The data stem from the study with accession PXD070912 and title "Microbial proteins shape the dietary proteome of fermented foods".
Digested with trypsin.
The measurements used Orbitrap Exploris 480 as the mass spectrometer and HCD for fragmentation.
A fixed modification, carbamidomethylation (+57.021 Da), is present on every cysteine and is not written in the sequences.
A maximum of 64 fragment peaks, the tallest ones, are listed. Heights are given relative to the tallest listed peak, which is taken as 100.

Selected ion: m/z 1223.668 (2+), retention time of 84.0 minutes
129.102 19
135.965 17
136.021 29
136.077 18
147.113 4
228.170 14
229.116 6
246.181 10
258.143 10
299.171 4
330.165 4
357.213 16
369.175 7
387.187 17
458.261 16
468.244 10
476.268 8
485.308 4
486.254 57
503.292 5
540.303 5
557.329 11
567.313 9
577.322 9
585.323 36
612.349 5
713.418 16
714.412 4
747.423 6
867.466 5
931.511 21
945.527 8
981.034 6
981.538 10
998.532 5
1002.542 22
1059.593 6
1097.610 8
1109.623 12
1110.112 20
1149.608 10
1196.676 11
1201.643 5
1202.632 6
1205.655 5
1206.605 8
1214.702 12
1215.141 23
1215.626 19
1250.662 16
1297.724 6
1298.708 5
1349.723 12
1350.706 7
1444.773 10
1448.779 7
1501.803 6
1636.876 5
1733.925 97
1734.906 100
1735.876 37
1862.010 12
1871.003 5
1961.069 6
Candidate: VETGVVKPGMVVTFGPTGLTTEVK
Reliability: very high
Modified residues: none; Molecular formula: C110H184N26O34S; Calculated monoisotopic mass: 2445.3189 Da; Explained intensity: 65%; Stretches of unproven order: V1-E2, G9-M10, P16-T17, G18-L19, T21-E22
Peak annotations:
129.102 19 y1-H2O
135.965 17 ?
136.021 29 ?
136.077 18 ?
147.113 4 y1
228.170 14 y2-H2O
229.116 6 b2
246.181 10 y2
258.143 10 internal TGV
299.171 4 ?
330.165 4 b3
357.213 16 y3-H2O
369.175 7 b4-H2O
387.187 17 b4
458.261 16 y4-H2O
468.244 10 b5-H2O
476.268 8 y4
485.308 4 ?
486.254 57 b5
503.292 5 ?
540.303 5 ?
557.329 11 a6
567.313 9 b6-H2O
577.322 9 y5
585.323 36 b6
612.349 5 ?
713.418 16 b7
714.412 4 ?
747.423 6 y7
867.466 5 y17 2+
931.511 21 y18 2+
945.527 8 y9
981.034 6 y19 2+
981.538 10 y19 2+ M+1
998.532 5 b10
1002.542 22 y10
1059.593 6 ?
1097.610 8 b11
1109.623 12 y22 2+
1110.112 20 ?
1149.608 10 y11
1196.676 11 b12
1201.643 5 ?
1202.632 6 ?
1205.655 5 ?
1206.605 8 ?
1214.702 12 ?
1215.141 23 prec-NH3 2+
1215.626 19 ?
1250.662 16 y12
1297.724 6 b13
1298.708 5 ?
1349.723 12 y13
1350.706 7 ?
1444.773 10 b14
1448.779 7 y14
1501.803 6 b15
1636.876 5 y16
1733.925 97 y17
1734.906 100 ?
1735.876 37 ?
1862.010 12 y18
1871.003 5 ?
1961.069 6 y19